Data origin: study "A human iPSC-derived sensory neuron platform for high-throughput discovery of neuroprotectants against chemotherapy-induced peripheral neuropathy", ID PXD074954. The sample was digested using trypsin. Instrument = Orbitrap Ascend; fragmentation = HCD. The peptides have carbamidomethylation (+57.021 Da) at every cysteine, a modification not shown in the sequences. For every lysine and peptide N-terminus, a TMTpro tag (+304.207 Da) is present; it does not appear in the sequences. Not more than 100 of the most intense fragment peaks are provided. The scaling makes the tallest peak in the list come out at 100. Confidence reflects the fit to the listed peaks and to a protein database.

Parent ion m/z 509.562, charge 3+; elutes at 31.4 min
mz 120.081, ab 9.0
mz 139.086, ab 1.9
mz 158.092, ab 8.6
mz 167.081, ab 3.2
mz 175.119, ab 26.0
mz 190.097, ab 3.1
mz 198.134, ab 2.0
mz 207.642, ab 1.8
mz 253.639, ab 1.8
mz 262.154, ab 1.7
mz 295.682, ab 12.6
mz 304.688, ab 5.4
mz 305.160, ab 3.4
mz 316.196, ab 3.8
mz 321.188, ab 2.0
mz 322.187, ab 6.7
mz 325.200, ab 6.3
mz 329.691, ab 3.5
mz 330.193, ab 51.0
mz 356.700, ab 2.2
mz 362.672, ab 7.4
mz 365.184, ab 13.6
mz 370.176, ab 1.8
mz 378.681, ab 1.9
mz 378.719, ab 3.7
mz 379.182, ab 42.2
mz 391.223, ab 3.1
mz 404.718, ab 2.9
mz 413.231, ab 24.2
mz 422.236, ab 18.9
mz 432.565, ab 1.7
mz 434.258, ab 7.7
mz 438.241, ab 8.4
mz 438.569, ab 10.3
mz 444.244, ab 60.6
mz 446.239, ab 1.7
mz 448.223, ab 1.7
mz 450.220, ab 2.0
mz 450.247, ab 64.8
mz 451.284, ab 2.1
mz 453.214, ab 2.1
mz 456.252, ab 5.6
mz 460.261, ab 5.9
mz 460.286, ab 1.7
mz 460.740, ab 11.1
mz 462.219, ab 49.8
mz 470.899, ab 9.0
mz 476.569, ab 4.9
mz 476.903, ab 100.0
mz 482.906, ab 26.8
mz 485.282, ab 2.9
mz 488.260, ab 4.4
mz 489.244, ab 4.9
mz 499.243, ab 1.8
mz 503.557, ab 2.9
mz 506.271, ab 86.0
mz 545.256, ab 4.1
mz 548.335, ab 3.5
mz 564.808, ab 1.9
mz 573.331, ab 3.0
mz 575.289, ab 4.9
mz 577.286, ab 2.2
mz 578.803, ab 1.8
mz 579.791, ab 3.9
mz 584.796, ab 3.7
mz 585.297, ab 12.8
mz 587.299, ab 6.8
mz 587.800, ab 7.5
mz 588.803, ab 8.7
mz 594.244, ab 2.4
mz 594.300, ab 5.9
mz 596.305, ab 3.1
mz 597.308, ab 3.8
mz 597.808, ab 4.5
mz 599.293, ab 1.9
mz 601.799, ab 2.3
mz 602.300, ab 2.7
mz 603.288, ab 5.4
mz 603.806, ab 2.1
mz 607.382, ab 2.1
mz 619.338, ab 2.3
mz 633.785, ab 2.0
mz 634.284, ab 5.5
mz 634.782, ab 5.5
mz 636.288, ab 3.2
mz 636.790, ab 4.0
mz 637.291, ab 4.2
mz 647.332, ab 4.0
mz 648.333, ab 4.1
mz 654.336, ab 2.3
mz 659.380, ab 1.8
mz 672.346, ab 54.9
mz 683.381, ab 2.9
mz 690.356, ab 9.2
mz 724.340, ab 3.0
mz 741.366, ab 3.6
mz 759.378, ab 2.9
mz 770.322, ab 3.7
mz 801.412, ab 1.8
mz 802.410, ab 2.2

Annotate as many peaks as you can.
175.119 y1, 322.187 y2, 506.271 y4, 253.639 y4^2, 770.322 y6, 434.258 b1, 295.682 b2^2, 379.182 b3^2, 158.092 y1-NH3, 305.160 y2-NH3, 488.260 y4-H2O, 489.244 y4-NH3, 575.289 y5-H3PO4, 672.346 y6-H3PO4, 573.331 b2-NH3, 659.380 b3-H3PO4, 330.193 b3-H3PO4^2, 370.176 b3-H2O^2, 378.719 b4-H3PO4^2, 462.219 b5-H3PO4^2, 594.244 b7-H2O^2, 476.903 precursor-H3PO4^3, 503.557 precursor-H2O^3, 120.081 immonium F

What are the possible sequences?
* ERS[Phospho]PS[Phospho]PSFR - confident